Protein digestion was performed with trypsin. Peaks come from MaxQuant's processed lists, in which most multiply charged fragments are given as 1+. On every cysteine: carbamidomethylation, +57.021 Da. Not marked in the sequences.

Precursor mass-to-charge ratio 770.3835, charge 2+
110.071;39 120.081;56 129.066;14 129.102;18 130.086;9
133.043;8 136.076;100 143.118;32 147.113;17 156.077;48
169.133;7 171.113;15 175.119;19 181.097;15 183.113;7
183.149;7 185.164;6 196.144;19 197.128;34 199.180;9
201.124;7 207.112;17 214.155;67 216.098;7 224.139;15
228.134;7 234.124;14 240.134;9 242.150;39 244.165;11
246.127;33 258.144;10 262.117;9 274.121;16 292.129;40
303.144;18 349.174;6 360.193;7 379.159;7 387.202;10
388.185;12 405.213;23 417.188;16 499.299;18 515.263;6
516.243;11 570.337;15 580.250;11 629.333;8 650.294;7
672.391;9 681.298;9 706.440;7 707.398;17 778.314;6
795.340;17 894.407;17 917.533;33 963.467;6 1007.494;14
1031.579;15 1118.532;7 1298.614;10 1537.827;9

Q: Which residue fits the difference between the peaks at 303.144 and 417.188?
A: Taking the difference yields 114.044, in agreement with asparagine (N), residue mass 114.043.

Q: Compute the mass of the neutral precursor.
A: With 1.00728 as the proton mass, (m/z − 1.00728) × 2 = 1538.752 Da.

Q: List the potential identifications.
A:
1. QIYQLVNTYNFH: 99%

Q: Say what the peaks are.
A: y1+ at 156.077, y2+ at 303.144, y3+ at 417.188, y4+ at 580.250, y5+ at 681.298, y6+ at 795.340, y7+ at 894.407, y8+ at 1007.494, y10+ at 1298.614, b2+ at 242.150, b3+ at 405.213, y6-NH3+ at 778.314, y9-NH3+ at 1118.532, b2-H2O+ at 224.139, b3-H2O+ at 387.202, b3-NH3+ at 388.185, b4-H2O+ at 515.263, b4-NH3+ at 516.243, b5-NH3+ at 629.333, a2+ at 214.155, int NT at 216.098, int NF-CO at 234.124, int NF at 262.117, int YQ at 292.129, int NTY at 379.159, Imm-H at 110.071, Imm-F at 120.081, Imm-Y at 136.076

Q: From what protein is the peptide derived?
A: Tripeptidyl-peptidase 2 (LOC118270623, A0A9R0DX03, Spodoptera frugiperda), residues 900 to 911; the same sequence is also encoded elsewhere (other genes: 1).